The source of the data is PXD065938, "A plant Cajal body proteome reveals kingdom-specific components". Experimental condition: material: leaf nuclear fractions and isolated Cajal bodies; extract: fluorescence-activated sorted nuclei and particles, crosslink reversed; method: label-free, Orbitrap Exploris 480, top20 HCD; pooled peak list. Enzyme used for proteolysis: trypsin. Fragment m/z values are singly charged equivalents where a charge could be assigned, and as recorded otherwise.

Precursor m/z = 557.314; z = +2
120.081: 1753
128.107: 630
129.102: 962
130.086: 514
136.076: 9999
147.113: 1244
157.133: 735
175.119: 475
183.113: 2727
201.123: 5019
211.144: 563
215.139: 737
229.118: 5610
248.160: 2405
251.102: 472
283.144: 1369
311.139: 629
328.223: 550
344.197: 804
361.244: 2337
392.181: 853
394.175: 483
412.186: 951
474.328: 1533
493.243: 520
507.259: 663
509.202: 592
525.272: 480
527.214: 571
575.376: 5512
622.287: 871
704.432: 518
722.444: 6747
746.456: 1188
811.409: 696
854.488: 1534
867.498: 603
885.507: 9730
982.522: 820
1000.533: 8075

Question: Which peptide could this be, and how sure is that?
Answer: LDYFTLLTK 99%

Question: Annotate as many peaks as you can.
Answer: y1 at 147.113, y2 at 248.160, y3 at 361.244, y4 at 474.328, y5 at 575.376, y6 at 722.444, y7 at 885.507, y8 at 1000.533, b2 at 229.118, b3 at 392.181, y1-H2O at 129.102, y1-NH3 at 130.086, y6-H2O at 704.432, y7-H2O at 867.498, y8-H2O at 982.522, b5-H2O at 622.287, a2 at 201.123, TL internal at 215.139, YF-CO internal at 283.144, YF internal at 311.139, TLL internal at 328.223, YFT-H2O internal at 394.175, YFT internal at 412.186, YFTL internal at 525.272, DYFT internal at 527.214, imm F at 120.081, imm Y at 136.076

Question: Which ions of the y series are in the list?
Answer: y1, y2, y3, y4, y5, y6, y7 and y8.